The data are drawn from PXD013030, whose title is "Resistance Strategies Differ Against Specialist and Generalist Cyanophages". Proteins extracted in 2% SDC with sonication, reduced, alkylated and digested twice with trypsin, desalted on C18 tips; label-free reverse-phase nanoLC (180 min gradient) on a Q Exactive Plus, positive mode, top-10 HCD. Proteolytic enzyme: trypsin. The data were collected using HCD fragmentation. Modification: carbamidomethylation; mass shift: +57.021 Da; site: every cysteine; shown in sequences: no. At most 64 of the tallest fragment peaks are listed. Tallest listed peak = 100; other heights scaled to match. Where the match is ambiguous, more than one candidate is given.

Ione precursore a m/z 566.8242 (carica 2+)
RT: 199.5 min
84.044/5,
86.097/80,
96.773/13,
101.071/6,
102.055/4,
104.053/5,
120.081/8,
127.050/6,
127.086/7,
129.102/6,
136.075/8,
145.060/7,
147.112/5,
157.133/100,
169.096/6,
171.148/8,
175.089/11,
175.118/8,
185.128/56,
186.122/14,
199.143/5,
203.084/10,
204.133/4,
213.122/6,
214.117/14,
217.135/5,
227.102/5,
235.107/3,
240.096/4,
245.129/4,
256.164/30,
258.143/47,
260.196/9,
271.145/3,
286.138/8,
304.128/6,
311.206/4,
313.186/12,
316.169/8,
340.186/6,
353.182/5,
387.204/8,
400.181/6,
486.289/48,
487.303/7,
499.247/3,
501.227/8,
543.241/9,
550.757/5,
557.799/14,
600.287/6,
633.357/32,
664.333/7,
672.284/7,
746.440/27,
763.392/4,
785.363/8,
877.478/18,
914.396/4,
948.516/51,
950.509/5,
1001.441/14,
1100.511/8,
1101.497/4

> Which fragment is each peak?
84.044 [immonium E-H2O]; 86.097 [immonium L/I]; 102.055 [immonium E]; 104.053 [immonium M]; 120.081 [immonium F]; 129.102 [y1-H2O]; 147.112 [y1]; 157.133 [a2]; 175.089 [int(AM-CO)]; 185.128 [b2]; 203.084 [int(AM)]; 217.135 [int(MI-CO)]; 227.102 [int(PE)]; 245.129 [int(MI)]; 256.164 [b3]; 260.196 [y2]; 316.169 [int(IAM)]; 340.186 [int(PEL)]; 387.204 [b4]; 486.289 [y4]; 633.357 [y5]; 746.440 [y6]; 877.478 [y7]; 948.516 [y8]

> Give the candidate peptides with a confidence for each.
AIAMIFPELK 99%

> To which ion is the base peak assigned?
The identity of the m/z 157.133 peak is a2: the first 2 residues (AI), charge 1+, minus CO.

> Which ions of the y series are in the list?
y1, y2, y4, y5, y6, y7 and y8.

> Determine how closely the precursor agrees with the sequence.
theoretical_mz=566.8254; error=-2.1 ppm.